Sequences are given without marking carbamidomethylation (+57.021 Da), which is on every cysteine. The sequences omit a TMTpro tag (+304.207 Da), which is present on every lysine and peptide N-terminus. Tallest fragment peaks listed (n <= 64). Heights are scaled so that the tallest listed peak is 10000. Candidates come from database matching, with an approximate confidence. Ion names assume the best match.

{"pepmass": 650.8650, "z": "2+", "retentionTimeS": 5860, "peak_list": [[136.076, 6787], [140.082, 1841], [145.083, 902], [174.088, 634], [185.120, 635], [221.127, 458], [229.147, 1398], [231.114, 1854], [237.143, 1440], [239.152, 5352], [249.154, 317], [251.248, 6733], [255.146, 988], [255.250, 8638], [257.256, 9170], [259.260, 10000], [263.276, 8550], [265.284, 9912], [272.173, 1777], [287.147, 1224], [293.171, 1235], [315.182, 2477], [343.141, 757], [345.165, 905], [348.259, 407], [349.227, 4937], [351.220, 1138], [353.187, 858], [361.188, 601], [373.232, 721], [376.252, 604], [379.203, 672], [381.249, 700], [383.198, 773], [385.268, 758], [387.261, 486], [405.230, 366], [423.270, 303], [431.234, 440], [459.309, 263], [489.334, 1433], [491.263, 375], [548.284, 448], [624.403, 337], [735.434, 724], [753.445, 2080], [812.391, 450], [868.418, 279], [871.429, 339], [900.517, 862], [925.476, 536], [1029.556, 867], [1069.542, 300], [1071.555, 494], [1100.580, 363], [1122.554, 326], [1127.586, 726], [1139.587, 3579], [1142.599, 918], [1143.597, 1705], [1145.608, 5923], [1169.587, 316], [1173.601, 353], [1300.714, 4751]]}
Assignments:
Imm-Y	136.076
y2-NH3	255.146
y2	272.173
a1	348.259
b1	376.252
y3-H2O	383.198
b2	489.334
y4	548.284
a3	624.403
b4-H2O	735.434
b4	753.445
y6	812.391
b5	900.517
y7	925.476
b6	1029.556
precursor	1300.714
Best match: ALYTFEPR
How sure: firm, 99%
Mods: only the fixed ones | Chemical formula: C55[13C]7H94N12[15N]2O16 | Theoretical neutral mass: 1299.7148 Da | Error: +0.5 ppm | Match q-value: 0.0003 | From protein: Osteoclast-stimulating factor 1 (Ostf1, G3ICW1) | Protein positions: 19-26 | Observed mass: 1299.715 Da

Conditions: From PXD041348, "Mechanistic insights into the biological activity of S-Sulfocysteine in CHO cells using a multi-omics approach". Source species: Cricetulus griseus. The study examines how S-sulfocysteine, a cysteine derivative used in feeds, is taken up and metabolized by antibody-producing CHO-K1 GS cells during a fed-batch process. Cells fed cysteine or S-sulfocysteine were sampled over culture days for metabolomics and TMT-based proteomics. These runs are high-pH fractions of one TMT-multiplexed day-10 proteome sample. Conditions of this sample: run type: fraction series; strain: CHO-K1 GS; material: cells; extract: tryptic peptides, high pH reversed-phase fraction; fraction: fraction 3. The peptides come from proteins digested with trypsin. For these measurements the instrument was timsTOF Pro.